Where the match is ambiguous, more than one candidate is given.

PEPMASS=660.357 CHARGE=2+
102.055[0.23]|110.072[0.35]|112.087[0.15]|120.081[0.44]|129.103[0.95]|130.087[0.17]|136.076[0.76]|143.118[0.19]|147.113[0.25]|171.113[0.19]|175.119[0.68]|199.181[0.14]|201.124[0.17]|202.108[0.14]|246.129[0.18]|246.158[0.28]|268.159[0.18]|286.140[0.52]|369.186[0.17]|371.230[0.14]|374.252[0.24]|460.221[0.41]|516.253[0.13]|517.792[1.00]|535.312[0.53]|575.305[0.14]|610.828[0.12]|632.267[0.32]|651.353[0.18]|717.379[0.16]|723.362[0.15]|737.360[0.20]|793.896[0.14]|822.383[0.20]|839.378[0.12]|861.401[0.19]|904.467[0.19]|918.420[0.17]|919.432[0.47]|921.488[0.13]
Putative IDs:
- VADISLADFGRR (prob. 99%)
Molecular formula: C57H94N18O18
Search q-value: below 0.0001
Protein: Adenosylhomocysteinase (SAH1, D7G8Q4)
Location: 8-19
Residues whose order the peaks leave open: S5-D8, F9-R11
What each peak is: 517.792 = y9^2, 175.119 = y1, 535.312 = y4, 286.140 = b3, 120.081 = Imm-F, 904.467 = y8-NH3, 143.118 = a2, 171.113 = b2, 651.353 = prec-H2O^2, 112.087 = Imm-R-NH3, 575.305 = y10^2, 921.488 = y8, 610.828 = y11^2

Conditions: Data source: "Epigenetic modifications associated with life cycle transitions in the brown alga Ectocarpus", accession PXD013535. Origin (species): Ectocarpus siliculosus. Conditions of this sample: strain: Ec32; material: histones from isolated nuclei; extract: acid-extracted histones, SDS-PAGE gel band, protease digest. enzyme=trypsin. Fragment spectra were generated by HCD and measured on Q Exactive HF-X.